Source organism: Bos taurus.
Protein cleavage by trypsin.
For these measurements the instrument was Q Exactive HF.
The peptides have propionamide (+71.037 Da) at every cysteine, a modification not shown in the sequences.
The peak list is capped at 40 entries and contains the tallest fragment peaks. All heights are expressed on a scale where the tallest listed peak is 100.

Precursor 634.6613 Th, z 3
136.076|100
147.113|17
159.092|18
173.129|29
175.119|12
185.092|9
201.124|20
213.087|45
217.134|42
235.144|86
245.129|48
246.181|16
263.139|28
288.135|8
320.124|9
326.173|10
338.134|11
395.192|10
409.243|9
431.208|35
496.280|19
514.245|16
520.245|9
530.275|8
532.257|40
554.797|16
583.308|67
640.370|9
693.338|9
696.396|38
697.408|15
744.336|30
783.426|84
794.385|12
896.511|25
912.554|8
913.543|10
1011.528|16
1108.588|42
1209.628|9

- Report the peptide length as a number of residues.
  It has 16 residues.

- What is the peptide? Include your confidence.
  * VYPFWTPDISLSSYVK (0.99)

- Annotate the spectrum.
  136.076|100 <imm Y>
147.113|17 <y1>
159.092|18 <imm W>
173.129|29 <internal-IS-CO>
175.119|12 <?>
185.092|9 <internal-PD-CO>
201.124|20 <internal-IS>
213.087|45 <internal-PD>
217.134|42 <?>
235.144|86 <a2>
245.129|48 <b2-H2O>
246.181|16 <y2>
263.139|28 <b2>
288.135|8 <internal-WT>
320.124|9 <internal-SSY-H2O>
326.173|10 <internal-PDI>
338.134|11 <internal-SSY>
395.192|10 <?>
409.243|9 <y3>
431.208|35 <internal-PFW>
496.280|19 <y4>
514.245|16 <?>
520.245|9 <?>
530.275|8 <?>
532.257|40 <internal-PFWT>
554.797|16 <y10++>
583.308|67 <y5>
640.370|9 <?>
693.338|9 <b5>
696.396|38 <y6>
697.408|15 <?>
744.336|30 <internal-PFWTPD>
783.426|84 <y7>
794.385|12 <b6>
896.511|25 <y8>
912.554|8 <?>
913.543|10 <?>
1011.528|16 <y9>
1108.588|42 <y10>
1209.628|9 <y11>

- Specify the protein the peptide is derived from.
  Tetratricopeptide repeat protein 38 (TTC38, A0A3Q1MH81), residues 168 to 183 (shared; other genes: 1).

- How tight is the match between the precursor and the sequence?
  The error is +0.5 ppm, given a calculated m/z of 634.6610.